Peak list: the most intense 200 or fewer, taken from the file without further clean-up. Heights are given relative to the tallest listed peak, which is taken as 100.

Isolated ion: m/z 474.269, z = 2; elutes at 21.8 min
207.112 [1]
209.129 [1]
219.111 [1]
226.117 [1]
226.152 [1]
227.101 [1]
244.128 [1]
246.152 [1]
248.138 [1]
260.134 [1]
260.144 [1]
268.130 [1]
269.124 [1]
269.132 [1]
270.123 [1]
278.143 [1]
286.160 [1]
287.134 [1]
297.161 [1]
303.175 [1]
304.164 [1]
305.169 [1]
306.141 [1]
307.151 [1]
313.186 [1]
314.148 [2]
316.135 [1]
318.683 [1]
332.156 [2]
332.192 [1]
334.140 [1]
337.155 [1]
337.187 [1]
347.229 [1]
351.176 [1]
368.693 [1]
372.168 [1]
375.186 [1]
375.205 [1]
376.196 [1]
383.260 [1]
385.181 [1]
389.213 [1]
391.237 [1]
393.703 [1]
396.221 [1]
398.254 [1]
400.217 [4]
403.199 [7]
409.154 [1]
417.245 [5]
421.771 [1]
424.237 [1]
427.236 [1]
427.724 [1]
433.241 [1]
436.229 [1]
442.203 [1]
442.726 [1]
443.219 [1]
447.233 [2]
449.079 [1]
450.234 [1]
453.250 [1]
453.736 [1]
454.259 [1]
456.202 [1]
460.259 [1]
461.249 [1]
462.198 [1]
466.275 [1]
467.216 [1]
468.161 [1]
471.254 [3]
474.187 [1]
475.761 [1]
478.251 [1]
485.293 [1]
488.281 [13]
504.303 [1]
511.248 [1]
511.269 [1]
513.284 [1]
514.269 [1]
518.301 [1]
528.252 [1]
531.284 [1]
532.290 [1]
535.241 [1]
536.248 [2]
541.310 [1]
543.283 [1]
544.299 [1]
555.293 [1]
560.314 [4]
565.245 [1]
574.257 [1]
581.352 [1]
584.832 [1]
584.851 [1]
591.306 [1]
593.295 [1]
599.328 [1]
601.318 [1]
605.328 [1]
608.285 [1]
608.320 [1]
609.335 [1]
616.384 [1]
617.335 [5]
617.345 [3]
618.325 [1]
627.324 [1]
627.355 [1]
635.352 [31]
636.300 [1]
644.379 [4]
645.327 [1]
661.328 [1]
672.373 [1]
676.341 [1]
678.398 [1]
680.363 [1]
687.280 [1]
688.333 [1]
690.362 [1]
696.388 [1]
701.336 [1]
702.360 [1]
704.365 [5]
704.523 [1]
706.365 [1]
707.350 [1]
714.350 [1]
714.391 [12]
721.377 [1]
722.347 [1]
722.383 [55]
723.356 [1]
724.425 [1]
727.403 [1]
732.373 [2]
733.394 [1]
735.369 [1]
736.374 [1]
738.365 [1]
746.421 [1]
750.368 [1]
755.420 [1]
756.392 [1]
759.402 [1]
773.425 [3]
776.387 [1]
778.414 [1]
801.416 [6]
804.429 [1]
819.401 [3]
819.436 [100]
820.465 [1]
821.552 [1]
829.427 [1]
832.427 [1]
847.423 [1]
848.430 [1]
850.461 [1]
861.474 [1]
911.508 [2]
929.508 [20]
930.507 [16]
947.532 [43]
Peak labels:
y2: 304.164
y3: 417.245
y4: 488.281
y5: 635.352
y6: 722.383
y7: 819.436
b2: 226.152
b3: 313.186
b4: 460.259
b5: 531.284
b6: 644.379
b7: 773.425
y2-NH3: 287.134
y3-NH3: 400.217
y4-NH3: 471.254
y5-H2O: 617.345
y5-NH3: 618.325
y6-H2O: 704.365
y7-H2O: 801.416
b2-NH3: 209.129
b5-H2O: 513.284
b5-NH3: 514.269
b6-NH3: 627.355
b7-H2O: 755.420
b7-NH3: 756.392
a6: 616.384
prec: 947.532
internal-FA: 219.111
internal-PSFA: 403.199
internal-PSFAIE: 645.327
Candidate peptides:
  KPSFAIER (high)
Modifications: none
Elemental formula: C43H70N12O12
Cleavages seen: 7 of 7
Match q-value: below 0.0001
Source protein: Thioredoxin reductase (CCNA_03013, A0A0H3CAI8)
Protein positions: 61-68
Taxon: Caulobacter vibrioides
Observed mass: 946.523 Da
Stretches of unproven order: none

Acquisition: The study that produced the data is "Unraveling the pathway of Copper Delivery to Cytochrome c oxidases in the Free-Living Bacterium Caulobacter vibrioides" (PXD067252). Source species: Caulobacter vibrioides NA1000. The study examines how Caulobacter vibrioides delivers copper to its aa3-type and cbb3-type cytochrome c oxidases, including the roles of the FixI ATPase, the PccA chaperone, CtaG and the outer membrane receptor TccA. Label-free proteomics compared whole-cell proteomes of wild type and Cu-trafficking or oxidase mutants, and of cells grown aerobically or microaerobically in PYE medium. Sample details: strain: NA1000; material: whole cells. Enzyme: trypsin. MS/MS acquired on timsTOF Pro.